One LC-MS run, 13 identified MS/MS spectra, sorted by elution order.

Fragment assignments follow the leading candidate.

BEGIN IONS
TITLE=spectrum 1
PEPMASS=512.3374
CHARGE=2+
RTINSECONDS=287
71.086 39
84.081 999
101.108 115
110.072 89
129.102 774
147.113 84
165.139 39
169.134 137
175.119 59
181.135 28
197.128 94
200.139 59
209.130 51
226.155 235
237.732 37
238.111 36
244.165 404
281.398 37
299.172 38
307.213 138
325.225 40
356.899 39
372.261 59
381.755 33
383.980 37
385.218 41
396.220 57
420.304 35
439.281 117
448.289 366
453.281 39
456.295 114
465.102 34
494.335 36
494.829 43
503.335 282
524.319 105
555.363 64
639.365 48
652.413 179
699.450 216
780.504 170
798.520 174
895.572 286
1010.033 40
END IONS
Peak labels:
y1 +K	147.113
y2 +P	244.165
y3 +K	372.261
y7	699.450
y8 +V	798.520
y9 +P	895.572
y9 2+	448.289
b2 +KP	226.155
b3 +V	325.225
b5 +GA	453.281
b6 +A	524.319
b7 +K	652.413
b8 +K	780.504
b9 2+ +P	439.281
y1-H2O	129.102
b2-NH3	209.130
b3-H2O	307.213
b8-H2O 2+	381.755
a1	101.108
precursor-H2O 2+	503.335
internal PV-CO	169.134
internal PV	197.128
internal AK	200.139
internal VGAA	299.172
immonium K-NH3	84.081
Matches:
  KPVGAAKKPK: 99%

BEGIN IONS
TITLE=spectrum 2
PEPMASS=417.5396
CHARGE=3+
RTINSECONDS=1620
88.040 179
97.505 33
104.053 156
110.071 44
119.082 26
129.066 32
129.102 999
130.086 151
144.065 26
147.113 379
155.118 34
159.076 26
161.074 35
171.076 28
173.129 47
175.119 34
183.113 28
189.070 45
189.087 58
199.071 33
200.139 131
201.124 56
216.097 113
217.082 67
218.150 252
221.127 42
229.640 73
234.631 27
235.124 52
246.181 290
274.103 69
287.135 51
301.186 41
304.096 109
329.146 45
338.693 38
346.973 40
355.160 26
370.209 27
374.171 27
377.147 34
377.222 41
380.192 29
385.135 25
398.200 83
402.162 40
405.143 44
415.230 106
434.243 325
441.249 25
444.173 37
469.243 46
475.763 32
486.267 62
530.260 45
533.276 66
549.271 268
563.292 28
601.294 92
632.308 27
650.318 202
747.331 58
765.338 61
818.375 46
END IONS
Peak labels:
y1 +K	147.113
y2 +V	246.181
y3 +M	377.222
y4 +G	434.243
y5 +D	549.271
y6 +T	650.318
y7 +D	765.338
b2 +AK	200.139
b3 +T	301.186
b4 +N	415.230
b5 +A	486.267
b6 +D	601.294
y1-H2O	129.102
y1-NH3	130.086
y6-H2O	632.308
y7-H2O	747.331
y7-H2O 2+	374.171
y8-H2O	818.375
b2-NH3	183.113
b4-NH3	398.200
b5-NH3	469.243
b5-H2O 2+	234.631
b5-NH3 2+	235.124
internal GM-CO	161.074
internal GM	189.070
internal DT-CO	189.087
internal DT-H2O	199.071
internal TN	216.097
internal DT	217.082
internal TDG	274.103
internal TNA	287.135
internal DGM	304.096
internal TNAD	402.162
internal TDGM	405.143
immonium D	88.040
immonium M	104.053
Matches:
  AKTNADTDGMVK: 99%

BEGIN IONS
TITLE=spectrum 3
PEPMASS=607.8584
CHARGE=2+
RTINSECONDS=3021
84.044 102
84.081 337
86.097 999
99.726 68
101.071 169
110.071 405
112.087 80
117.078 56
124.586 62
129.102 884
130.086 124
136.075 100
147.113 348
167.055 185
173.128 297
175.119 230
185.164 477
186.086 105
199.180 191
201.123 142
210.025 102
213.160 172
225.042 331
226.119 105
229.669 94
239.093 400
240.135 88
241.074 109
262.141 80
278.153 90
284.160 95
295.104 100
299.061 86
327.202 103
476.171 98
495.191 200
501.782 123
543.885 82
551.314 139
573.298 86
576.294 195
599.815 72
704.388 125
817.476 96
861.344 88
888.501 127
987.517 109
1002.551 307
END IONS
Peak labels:
y1 +K	147.113
y2 +D	262.141
y5 +SQV	576.294
y6 +K	704.388
y7 +L	817.476
y8 +A	888.501
y9 +N	1002.551
y9 2+	501.782
y10 2+ +V	551.314
b2 +IV	213.160
b3 +N	327.202
y1-H2O	129.102
y1-NH3	130.086
a2	185.164
immonium Q-NH3	84.044
immonium K-NH3	84.081
immonium L/I	86.097
immonium Q	101.071
Matches:
  IVNALKSQVDK: 99%

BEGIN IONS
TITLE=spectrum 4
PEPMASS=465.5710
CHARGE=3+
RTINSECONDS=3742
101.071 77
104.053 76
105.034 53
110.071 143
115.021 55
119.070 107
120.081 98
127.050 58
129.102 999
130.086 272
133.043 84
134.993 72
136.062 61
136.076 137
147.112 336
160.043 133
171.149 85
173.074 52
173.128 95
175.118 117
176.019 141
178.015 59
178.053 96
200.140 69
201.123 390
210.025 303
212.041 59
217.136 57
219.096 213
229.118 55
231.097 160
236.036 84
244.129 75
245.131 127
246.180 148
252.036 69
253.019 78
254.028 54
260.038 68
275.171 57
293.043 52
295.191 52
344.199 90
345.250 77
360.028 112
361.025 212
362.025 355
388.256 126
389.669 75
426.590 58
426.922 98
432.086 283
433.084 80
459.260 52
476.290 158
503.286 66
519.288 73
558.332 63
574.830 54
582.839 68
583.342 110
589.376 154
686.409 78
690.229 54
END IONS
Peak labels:
y1 +K	147.112
y2 +V	246.180
y3 +V	345.250
y3 2+	173.128
y4 +M	476.290
y5 +L	589.376
y5 2+	295.191
y1-H2O	129.102
y1-NH3	130.086
y4-NH3	459.260
b6-NH3	690.229
a1	133.043
immonium M	104.053
Matches:
  C(cam)C(cam)KNSGVLMVVK: 90%

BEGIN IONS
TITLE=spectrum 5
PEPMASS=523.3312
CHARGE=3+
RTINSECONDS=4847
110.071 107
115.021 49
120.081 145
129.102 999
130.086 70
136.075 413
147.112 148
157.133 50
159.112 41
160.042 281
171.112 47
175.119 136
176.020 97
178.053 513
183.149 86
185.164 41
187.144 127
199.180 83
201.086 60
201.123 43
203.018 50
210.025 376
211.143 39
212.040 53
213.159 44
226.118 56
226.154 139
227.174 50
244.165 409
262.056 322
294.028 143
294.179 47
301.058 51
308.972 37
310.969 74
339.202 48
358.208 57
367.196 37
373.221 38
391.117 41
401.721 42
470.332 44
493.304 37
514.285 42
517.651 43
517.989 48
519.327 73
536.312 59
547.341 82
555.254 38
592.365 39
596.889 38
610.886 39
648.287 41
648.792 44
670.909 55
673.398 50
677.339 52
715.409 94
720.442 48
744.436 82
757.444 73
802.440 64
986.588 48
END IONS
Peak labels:
y1 +K	147.112
y2 +P	244.165
y4 +IL	470.332
y7 +ATD	757.444
y9 +TK	986.588
y12 2+ +LIQ	670.909
y13 2+ +V	720.442
y1-H2O	129.102
y1-NH3	130.086
y2-H2O	226.154
b2-NH3	211.143
precursor-NH3 3+	517.651
precursor-NH3 3+ 13C	517.989
Matches:
  KVLIQTKATDILPK: 90%

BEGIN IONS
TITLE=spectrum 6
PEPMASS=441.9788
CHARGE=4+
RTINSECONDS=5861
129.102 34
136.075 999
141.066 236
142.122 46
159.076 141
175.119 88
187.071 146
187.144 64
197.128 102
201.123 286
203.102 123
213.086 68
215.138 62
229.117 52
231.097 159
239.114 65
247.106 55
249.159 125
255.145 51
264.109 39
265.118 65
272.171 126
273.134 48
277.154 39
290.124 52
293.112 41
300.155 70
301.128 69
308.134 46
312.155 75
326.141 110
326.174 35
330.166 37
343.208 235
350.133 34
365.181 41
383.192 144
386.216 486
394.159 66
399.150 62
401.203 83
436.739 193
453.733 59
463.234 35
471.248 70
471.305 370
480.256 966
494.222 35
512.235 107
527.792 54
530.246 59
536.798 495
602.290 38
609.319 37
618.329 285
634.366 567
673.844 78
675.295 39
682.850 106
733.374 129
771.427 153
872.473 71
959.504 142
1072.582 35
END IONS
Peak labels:
y1 +R	175.119
y2 +P	272.171
y3 +A	343.208
y4 +K	471.305
y5 +Y	634.366
y6 +H	771.427
y6 2+	386.216
y7 +T	872.473
y7 2+	436.739
y8 +S	959.504
y8 2+	480.256
y9 +L	1072.582
y9 2+	536.798
y10 2+ +Y	618.329
y11 2+ +E	682.850
y12 2+ +T	733.374
b2 +AD	187.071
b3 +L	300.155
b4 +T	401.203
b5 +E	530.246
y2-NH3	255.145
y8-H2O 2+	471.248
y9-H2O 2+	527.792
y10-H2O 2+	609.319
y11-H2O 2+	673.844
b4-H2O	383.192
b5-H2O	512.235
b6-H2O	675.295
a2	159.076
internal LT-CO	187.144
internal LT-H2O	197.128
internal LS	201.123
internal TE-CO	203.102
internal TE-H2O	213.086
internal LT	215.138
internal DL	229.117
internal TE	231.097
internal TH	239.114
internal YL-CO	249.159
internal EY-CO	265.118
internal HY-CO	273.134
internal YL	277.154
internal EY	293.112
internal HY	301.128
internal DLT-H2O	312.155
internal DLT	330.166
internal TEY	394.159
immonium Y	136.075
Matches:
  ADLTEYLSTHYKAPR: 99%

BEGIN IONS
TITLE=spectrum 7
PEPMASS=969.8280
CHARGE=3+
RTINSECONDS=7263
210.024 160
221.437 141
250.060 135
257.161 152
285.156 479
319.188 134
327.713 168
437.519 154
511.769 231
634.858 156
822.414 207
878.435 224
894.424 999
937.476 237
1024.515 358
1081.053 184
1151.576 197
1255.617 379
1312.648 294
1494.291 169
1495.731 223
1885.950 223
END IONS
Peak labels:
y8	894.424
y9 2+ +K	511.769
y10 +E	1151.576
y18 2+	1024.515
y19 2+ +L	1081.053
y22 2+ +SFD	1255.617
b3 +VGQ	285.156
b15 2+	822.414
b17 +LE	1885.950
a3	257.161
Matches:
  VGQISFDLPRQGDMVLEKPYSEATAR: 90%

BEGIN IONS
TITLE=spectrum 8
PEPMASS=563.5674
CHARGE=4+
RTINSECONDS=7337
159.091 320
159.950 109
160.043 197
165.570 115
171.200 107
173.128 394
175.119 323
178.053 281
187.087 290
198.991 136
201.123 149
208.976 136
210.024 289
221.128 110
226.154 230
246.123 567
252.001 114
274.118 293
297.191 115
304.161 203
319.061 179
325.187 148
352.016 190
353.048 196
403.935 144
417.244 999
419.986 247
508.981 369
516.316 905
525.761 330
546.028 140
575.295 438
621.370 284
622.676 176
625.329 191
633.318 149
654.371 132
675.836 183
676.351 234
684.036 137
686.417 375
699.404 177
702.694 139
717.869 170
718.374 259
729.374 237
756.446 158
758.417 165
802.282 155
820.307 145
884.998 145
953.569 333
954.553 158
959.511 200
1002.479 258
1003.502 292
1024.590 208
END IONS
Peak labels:
y1 +R	175.119
y2 +E	304.161
y3 +L	417.244
y4 +V	516.316
y6 +GL	686.417
y9 +PGL	953.569
b2 +SW	274.118
b9	1002.479
b14-H2O 2+	717.869
a2	246.123
internal PKA	297.191
internal PGLG	325.187
immonium W	159.091
b14-H2O 2+ 13C	718.374
Matches:
  SWGTEKVDVPKAPGLGLVLER: 90%

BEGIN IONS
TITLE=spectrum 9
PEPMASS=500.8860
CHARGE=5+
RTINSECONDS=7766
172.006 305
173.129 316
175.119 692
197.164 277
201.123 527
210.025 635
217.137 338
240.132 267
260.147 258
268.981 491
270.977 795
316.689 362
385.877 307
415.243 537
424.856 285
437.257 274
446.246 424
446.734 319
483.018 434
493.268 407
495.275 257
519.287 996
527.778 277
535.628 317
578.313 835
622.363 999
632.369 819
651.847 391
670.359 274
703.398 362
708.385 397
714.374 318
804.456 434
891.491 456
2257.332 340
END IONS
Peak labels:
y1 +R	175.119
y4 +SEK	519.287
y4 2+	260.147
y5 +L	632.369
y5 2+	316.689
y6 +A	703.398
y7 +T	804.456
y8 +S	891.491
y8 2+	446.246
y15 3+	535.628
Matches:
  LKDLEALLNSKEAALSTALSEKR: 90%

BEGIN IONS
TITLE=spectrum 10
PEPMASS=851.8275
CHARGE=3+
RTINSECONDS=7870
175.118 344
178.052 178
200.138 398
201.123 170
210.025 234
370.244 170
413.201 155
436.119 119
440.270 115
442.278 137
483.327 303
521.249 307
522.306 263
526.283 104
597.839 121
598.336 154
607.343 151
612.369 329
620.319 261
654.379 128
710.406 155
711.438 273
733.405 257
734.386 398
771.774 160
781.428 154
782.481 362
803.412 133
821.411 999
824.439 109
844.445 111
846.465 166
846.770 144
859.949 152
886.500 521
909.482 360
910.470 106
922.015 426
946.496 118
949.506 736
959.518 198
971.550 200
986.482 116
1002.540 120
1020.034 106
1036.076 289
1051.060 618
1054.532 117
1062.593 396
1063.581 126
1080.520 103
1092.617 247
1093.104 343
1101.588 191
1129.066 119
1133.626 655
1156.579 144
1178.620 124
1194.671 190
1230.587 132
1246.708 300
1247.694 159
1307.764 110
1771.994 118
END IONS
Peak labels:
y1 +R	175.118
y4 +TFV	522.306
y6 +PD	734.386
y7 +S	821.411
y8 +K	949.506
y9 +I	1062.593
y10 +A	1133.626
y11 +I	1246.708
y14 2+ +SDI	781.428
y16 +PI	1771.994
y16 2+	886.500
y17 2+ +A	922.015
y18 2+ +V	971.550
y19 2+ +E	1036.076
y20 2+ +L	1092.617
b4	370.244
b5 +L	483.327
b6 +E	612.369
b7 +V	711.438
b8 +A	782.481
b9 2+ +P	440.270
b12 +ISD	1194.671
b12 2+	597.839
b13 +I	1307.764
b13 2+	654.379
y7-H2O	803.412
internal AK	200.138
internal IS	201.123
internal PISD	413.201
internal PISDI	526.283
b12 2+ 13C	598.336
Matches:
  VAAKLEVAPISDIIAIKSPDTFVR: 99%

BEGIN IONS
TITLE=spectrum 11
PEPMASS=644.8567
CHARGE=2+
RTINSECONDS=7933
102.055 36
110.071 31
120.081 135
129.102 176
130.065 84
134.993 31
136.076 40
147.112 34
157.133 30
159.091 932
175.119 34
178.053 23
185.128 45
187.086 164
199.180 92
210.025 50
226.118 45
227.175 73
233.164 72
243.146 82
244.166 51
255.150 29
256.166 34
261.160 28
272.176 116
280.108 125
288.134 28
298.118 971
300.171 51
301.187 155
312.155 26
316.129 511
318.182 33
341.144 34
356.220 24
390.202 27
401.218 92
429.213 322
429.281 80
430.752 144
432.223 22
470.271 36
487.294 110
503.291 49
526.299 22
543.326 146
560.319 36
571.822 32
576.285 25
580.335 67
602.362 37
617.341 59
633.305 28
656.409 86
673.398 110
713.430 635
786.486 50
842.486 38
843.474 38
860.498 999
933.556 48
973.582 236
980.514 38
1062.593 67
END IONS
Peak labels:
y1 +K	147.112
y2 +P	244.166
y3 +G	301.187
y4 +K	429.281
y5 +N	543.326
y6 +I	656.409
y7 +G	713.430
y8 +F	860.498
y8 2+	430.752
y9 +L	973.582
y9 2+	487.294
y10 2+ +W	580.335
b2 +(ac)-SW	316.129
b3 +L	429.213
b4 +F	576.285
b5 +G	633.305
y1-H2O	129.102
y5-NH3	526.299
y8-NH3	843.474
y10-NH3 2+	571.822
b2-H2O	298.118
a1	102.055
a2	288.134
a3	401.218
internal LF-CO	233.164
internal NK	243.146
internal LF	261.160
internal WL-CO	272.176
internal WL	300.171
internal LFG	318.182
internal FGIN	432.223
immonium F	120.081
immonium W	159.091
Matches:
  (ac)-SWLFGINKGPK: 99%

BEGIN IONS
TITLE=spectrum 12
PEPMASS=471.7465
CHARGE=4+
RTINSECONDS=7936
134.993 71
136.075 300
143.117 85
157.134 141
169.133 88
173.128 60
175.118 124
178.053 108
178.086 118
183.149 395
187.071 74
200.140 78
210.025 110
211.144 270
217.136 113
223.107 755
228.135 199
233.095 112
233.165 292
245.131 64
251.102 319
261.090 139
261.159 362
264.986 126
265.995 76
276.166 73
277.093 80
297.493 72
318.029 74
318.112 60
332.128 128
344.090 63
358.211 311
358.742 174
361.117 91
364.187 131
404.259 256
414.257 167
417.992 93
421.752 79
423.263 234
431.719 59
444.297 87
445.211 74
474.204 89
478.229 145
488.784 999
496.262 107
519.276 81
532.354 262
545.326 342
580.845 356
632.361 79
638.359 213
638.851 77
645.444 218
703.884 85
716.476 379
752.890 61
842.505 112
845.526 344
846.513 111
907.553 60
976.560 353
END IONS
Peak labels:
y1 +R	175.118
y2 +T	276.166
y3 +K	404.259
y4 +K	532.354
y5 +I	645.444
y6 +A	716.476
y6 2+	358.742
y7 +E	845.526
y7 2+	423.263
y8 +M	976.560
y8 2+	488.784
y9 2+ +I	545.326
y10 2+ +A	580.845
y11 2+ +D	638.359
y12 2+ +M	703.884
b2 +SY	251.102
b3 +L	364.187
b4 +N	478.229
y7-H2O 2+	414.257
b2-H2O	233.095
a2	223.107
internal DA	187.071
internal LN-CO	200.140
internal IM-CO	217.136
internal LN	228.135
internal IM	245.131
internal ME	261.090
internal MDA	318.112
internal MEA	332.128
internal NMD	361.117
internal AIME	445.211
internal LNMD	474.204
immonium Y	136.075
Matches:
  SYLNMDAIMEAIKKTR: 99%

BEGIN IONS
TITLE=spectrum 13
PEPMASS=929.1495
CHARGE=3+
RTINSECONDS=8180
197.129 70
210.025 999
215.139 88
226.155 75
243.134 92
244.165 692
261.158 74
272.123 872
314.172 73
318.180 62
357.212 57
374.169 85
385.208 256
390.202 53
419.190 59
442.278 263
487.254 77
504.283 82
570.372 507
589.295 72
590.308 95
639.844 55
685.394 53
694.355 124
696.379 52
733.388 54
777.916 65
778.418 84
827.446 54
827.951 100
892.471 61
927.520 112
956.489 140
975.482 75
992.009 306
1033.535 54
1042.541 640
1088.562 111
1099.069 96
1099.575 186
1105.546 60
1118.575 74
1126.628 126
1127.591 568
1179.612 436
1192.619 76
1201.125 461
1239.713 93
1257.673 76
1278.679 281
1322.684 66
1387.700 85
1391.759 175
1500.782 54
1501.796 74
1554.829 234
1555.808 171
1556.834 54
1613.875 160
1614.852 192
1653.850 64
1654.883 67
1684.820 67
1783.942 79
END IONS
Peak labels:
y4	442.278
y5 +K	570.372
y6 +D	685.394
y8 +EL	927.520
y9 +D	1042.541
y10 +H	1179.612
y10 2+	590.308
y11 +V	1278.679
y11 2+	639.844
y12 +L	1391.759
y12 2+	696.379
y13 +Y	1554.829
y13 2+	777.916
y14 2+ +V	827.446
y16 2+ +EE	956.489
y17 2+ +A	992.009
y19 2+ +LT	1099.069
y20 2+ +G	1127.591
y21 2+ +F	1201.125
y22 2+ +L	1257.673
b3 +AAE	272.123
b4 +L	385.208
b6 +FG	589.295
y18-H2O 2+	1033.535
y20-H2O 2+	1118.575
y21-NH3 2+	1192.619
a4	357.212
internal LT-H2O	197.129
internal LT	215.139
internal KP	226.155
internal EL	243.134
internal LF	261.158
internal AEL	314.172
internal LFG	318.180
internal ELF	390.202
y13 2+ 13C	778.418
y14 2+ 13C	827.951
y19 2+ 13C	1099.575
Matches:
  AAELFGLTAEEVYLVHDELDKPLGR: 99%

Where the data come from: Species listed for the study: Homo sapiens and Mus musculus. The protease here was trypsin. The measurements were made on Q Exactive.